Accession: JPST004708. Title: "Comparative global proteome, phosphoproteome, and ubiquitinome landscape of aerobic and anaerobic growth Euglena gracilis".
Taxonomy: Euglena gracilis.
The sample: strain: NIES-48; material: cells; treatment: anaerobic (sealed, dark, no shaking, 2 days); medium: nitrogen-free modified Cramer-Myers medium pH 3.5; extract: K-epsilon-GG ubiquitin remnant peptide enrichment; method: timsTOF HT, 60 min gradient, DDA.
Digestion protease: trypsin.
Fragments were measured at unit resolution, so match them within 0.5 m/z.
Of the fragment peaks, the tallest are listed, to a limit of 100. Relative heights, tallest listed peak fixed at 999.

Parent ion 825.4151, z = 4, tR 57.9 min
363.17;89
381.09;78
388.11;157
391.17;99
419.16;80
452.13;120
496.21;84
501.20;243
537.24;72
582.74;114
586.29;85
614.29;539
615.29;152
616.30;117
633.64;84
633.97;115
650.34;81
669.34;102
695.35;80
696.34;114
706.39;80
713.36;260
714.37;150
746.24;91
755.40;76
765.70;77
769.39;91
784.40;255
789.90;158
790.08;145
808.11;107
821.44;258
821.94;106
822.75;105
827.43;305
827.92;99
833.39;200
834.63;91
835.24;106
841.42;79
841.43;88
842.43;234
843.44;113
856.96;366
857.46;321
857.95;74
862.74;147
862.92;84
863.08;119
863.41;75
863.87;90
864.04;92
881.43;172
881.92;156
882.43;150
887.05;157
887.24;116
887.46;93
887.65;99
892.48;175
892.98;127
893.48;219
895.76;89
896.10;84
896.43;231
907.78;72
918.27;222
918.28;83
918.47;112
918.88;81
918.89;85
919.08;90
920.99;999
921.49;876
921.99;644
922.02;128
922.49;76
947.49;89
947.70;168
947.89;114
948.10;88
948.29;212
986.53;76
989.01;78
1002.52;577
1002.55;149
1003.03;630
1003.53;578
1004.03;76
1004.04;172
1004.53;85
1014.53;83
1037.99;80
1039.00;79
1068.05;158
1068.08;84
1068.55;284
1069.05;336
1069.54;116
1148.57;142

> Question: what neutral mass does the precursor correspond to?
By the relation M = (m/z − 1.00728) × 4, M is 3297.631 Da.

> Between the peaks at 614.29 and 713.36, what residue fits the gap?
The gap amounts to 99.07; the matching residue is valine (V) at residue mass 99.07.

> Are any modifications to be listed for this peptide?
Yes, record carbamidomethylation on C11.

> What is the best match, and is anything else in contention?
TGNDLIVAGYC(cam)MYGAATELVITFKNQGVHR
Estimated confidence: almost certain, 99%
Competing matches: n/a

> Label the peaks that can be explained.
920.99 = y17^2, 1003.03 = y18^2, 614.29 = b6, 856.96 = y15^2, 713.36 = b7, 784.40 = b8, 501.20 = b5, 892.48 = y16^2, 1068.05 = y19^2, 388.11 = b4, 615.29 = b6 M+1, 714.37 = b7 M+1, 1148.57 = y20^2 or b22-18^2, 696.34 = b7-17, 841.43 = b9, 695.35 = b7-18, 765.70 = y20^3, 986.53 = b10-18